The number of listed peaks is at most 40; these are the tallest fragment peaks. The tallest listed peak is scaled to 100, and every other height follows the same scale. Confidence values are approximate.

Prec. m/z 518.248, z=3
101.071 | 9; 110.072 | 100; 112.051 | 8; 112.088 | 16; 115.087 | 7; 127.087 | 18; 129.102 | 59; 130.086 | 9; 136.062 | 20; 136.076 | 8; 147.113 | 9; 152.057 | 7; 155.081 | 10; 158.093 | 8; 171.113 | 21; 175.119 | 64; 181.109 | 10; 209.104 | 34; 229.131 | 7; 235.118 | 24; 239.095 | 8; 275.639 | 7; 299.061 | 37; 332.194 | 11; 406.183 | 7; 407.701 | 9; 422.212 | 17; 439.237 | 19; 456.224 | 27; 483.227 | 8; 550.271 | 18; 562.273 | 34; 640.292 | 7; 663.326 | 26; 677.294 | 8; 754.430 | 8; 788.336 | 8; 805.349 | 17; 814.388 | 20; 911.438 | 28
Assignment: HAVNQPTQDSHYR
Match probability: 0.99
Other possibilities: none close
Formula: C65H97N23O22; Calculated mass: 1551.7179 Da; Bond coverage: 7 of 12; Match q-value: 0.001; Taxon: Neurospora crassa
Fragment assignments: y1 175.119 | y4 562.273 | y5 677.294 | y6 805.349 | b2 209.104 | b4 422.212 | b5 550.271 | b5++ 275.639 | y1-NH3 158.093 | y6-NH3 788.336 | a2 181.109 | int AV 171.113 | immonium Q 101.071 | immonium H 110.072 | immonium R-NH3 112.088 | immonium Y 136.076

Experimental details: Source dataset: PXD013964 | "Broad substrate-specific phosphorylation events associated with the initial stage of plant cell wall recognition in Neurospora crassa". organism=Neurospora crassa. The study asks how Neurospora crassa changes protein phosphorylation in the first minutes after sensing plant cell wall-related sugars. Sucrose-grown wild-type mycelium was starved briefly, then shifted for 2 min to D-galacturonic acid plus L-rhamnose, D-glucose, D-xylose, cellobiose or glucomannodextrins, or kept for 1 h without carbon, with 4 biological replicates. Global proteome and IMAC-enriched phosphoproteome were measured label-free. Peptides were generated by digestion with trypsin. The peptides were measured on Q Exactive.